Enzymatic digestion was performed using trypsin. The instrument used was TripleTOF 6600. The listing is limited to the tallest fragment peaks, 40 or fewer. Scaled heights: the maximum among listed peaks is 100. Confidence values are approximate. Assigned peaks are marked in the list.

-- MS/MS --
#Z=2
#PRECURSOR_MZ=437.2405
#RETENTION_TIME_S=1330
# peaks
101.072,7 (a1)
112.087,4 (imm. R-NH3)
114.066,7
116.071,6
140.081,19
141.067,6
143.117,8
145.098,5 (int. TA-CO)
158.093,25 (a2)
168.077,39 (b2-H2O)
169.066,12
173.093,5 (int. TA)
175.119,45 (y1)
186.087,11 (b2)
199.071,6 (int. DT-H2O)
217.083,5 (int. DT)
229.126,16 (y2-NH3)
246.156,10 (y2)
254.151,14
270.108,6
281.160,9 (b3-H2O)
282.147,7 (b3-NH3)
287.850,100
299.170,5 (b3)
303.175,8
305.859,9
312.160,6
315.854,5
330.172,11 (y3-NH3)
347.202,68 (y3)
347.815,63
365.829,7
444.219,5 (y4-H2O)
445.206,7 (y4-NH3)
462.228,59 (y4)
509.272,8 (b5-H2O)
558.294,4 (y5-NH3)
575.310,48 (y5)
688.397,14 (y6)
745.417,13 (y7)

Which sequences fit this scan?
QGIIDTAR 99%